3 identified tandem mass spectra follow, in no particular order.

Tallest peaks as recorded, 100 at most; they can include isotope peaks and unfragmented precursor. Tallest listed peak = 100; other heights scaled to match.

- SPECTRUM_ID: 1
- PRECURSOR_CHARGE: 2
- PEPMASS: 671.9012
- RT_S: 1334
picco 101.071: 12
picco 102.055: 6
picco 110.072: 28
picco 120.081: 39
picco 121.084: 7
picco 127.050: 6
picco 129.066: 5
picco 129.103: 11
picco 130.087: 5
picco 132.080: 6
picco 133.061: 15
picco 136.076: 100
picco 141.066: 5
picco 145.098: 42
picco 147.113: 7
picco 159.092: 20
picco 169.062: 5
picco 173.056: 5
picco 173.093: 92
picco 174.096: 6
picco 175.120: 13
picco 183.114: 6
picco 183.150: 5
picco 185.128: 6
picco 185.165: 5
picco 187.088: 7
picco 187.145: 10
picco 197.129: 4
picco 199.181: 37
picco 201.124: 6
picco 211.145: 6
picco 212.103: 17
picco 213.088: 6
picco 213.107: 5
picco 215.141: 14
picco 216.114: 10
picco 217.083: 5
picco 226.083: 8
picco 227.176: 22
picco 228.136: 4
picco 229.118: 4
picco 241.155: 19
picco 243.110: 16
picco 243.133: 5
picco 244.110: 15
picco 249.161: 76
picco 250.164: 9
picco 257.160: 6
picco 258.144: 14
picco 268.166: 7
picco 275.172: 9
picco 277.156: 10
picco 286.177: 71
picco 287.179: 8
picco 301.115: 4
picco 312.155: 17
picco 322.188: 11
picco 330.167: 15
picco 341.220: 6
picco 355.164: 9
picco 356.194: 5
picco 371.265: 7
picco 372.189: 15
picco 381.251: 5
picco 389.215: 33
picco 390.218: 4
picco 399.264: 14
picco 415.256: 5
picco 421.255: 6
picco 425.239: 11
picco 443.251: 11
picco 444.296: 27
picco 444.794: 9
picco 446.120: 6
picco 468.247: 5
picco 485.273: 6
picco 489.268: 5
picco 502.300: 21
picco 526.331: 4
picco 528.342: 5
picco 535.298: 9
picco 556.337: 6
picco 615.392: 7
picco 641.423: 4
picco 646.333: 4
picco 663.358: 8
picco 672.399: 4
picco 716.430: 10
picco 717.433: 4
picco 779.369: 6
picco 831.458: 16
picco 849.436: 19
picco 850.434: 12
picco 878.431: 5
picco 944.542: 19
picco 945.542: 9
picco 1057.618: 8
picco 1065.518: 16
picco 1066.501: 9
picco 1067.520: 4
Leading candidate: TAIILDTILNQK
Match confidence: confident
Lower-ranked matches: none in contention
Modified residues: none; Precursor error: +0.8 ppm; Bonds covered: 9 of 11
Peaks accounted for: 147.113 -> y1 | 275.172 -> y2 | 389.215 -> y3 | 502.300 -> y4 | 716.430 -> y6 | 831.458 -> y7 | 944.542 -> y8 | 1057.618 -> y9 | 173.093 -> b2 | 286.177 -> b3 | 399.264 -> b4 | 129.103 -> y1-H2O | 130.087 -> y1-NH3 | 257.160 -> y2-H2O | 258.144 -> y2-NH3 | 372.189 -> y3-NH3 | 485.273 -> y4-NH3 | 268.166 -> b3-H2O | 381.251 -> b4-H2O | 145.098 -> a2 | 371.265 -> a4 | 312.155 -> internal-LDT-H2O | 330.167 -> internal-LDT | 341.220 -> internal-ILN | 356.194 -> internal-LNQ | 443.251 -> internal-ILDT | 101.071 -> immonium Q | 174.096 -> b2+i | 287.179 -> b3+i | 390.218 -> y3+i | 717.433 -> y6+i | 945.542 -> y8+i
Probably mixed in: YITDWQNVFR/2 at m/z 671.34, with 175.120 -> y1 | 277.156 -> b2 | 322.188 -> y2 | 421.255 -> y3 | 535.298 -> y4 | 663.358 -> y5 | 849.436 -> y6 | 1065.518 -> y8

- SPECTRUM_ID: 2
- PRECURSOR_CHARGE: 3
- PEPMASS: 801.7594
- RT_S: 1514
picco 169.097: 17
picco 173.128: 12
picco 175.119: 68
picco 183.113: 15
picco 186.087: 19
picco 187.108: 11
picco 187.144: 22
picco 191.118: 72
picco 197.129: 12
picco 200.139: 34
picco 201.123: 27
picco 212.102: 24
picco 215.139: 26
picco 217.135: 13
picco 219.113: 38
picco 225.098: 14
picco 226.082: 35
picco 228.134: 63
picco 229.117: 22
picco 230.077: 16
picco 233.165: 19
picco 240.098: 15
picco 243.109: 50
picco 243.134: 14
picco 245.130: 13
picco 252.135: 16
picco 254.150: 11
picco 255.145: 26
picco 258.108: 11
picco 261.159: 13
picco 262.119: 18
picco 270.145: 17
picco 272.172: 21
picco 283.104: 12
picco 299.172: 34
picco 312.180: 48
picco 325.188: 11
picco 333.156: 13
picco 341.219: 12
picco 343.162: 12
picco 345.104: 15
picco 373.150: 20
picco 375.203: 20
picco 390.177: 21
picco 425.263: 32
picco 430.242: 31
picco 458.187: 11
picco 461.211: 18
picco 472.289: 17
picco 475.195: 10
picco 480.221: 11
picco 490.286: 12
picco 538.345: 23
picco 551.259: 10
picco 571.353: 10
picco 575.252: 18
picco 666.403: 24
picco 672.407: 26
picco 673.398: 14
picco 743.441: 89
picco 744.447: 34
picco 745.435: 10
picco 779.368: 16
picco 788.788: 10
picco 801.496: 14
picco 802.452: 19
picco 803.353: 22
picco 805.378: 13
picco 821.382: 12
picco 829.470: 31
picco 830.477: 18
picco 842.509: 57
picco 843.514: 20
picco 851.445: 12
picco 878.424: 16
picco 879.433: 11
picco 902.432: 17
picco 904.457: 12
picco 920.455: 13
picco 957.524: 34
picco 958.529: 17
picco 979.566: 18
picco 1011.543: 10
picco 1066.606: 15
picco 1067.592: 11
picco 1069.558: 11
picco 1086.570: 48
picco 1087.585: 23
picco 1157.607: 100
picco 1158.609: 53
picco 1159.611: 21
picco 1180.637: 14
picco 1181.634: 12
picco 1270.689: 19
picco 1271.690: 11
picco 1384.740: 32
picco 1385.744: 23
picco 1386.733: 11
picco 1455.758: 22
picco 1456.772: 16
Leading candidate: AFNQFLNLANIAEQYQLIHR
Match confidence: confident
Lower-ranked matches: none in contention
Modified residues: none; Precursor error: +2.9 ppm; Bonds covered: 15 of 19
Peaks accounted for: 175.119 -> y1 | 312.180 -> y2 | 425.263 -> y3 | 538.345 -> y4 | 666.403 -> y5 | 829.470 -> y6 | 957.524 -> y7 | 1086.570 -> y8 | 1157.607 -> y9 | 1270.689 -> y10 | 1384.740 -> y11 | 1455.758 -> y12 | 219.113 -> b2 | 333.156 -> b3 | 461.211 -> b4 | 191.118 -> a2 | 299.172 -> internal-NLA | 341.219 -> internal-LNL | 375.203 -> internal-FLN | 390.177 -> internal-FNQ | 830.477 -> y6+i | 958.529 -> y7+i | 1158.609 -> y9+i | 1159.611 -> y9+2i | 1271.690 -> y10+i | 1385.744 -> y11+i | 1456.772 -> y12+i

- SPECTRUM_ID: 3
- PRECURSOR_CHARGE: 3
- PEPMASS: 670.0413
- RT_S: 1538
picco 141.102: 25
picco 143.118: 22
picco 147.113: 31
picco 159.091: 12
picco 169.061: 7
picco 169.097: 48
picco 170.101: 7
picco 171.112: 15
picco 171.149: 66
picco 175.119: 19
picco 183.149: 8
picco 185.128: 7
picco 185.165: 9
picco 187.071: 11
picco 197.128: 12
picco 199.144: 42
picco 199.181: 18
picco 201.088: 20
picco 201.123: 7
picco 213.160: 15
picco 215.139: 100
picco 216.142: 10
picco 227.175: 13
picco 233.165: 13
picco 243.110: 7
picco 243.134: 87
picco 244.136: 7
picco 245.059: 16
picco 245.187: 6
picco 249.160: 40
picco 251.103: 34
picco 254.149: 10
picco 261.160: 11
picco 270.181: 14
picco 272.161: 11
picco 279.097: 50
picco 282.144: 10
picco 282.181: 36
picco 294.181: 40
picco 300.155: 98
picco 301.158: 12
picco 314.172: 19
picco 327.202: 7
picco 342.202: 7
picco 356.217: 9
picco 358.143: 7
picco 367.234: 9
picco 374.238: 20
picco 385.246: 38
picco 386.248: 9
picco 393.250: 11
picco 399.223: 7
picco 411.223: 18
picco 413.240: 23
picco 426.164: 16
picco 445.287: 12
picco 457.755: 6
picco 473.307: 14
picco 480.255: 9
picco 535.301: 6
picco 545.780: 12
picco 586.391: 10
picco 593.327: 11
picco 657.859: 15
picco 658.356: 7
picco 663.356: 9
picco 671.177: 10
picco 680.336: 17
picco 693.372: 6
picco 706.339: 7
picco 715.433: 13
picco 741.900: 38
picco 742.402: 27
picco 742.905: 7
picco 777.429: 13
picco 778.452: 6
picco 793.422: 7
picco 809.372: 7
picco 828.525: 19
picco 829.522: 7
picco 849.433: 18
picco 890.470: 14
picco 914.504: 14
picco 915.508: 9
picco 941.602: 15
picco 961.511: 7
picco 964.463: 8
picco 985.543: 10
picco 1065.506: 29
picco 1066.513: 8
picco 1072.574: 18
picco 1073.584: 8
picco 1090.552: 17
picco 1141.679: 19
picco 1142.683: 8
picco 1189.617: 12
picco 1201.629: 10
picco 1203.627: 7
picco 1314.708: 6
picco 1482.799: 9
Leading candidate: LEGIIPALESAHALAEVFK
Match confidence: confident
Lower-ranked matches: none in contention
Modified residues: none; Precursor error: -1.0 ppm; Bonds covered: 14 of 18
Peaks accounted for: 147.113 -> y1 | 294.181 -> y2 | 393.250 -> y3 | 197.128 -> y3(2+) | 593.327 -> y5 | 914.504 -> y8 | 457.755 -> y8(2+) | 985.543 -> y9 | 1072.574 -> y10 | 1201.629 -> y11 | 1314.708 -> y12 | 657.859 -> y12(2+) | 693.372 -> y13(2+) | 1482.799 -> y14 | 741.900 -> y14(2+) | 243.134 -> b2 | 300.155 -> b3 | 413.240 -> b4 | 282.144 -> b3-H2O | 215.139 -> a2 | 272.161 -> a3 | 385.246 -> a4 | 282.181 -> internal-IPA | 314.172 -> internal-ALE | 411.223 -> internal-PALE | 216.142 -> a2+i | 244.136 -> b2+i | 301.158 -> b3+i | 386.248 -> a4+i | 658.356 -> y12(2+)+i | 742.402 -> y14(2+)+i | 742.905 -> y14(2+)+2i | 915.508 -> y8+i | 1073.584 -> y10+i

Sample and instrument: Digestion enzyme: trypsin. Instrument: Q Exactive (fragmentation by HCD).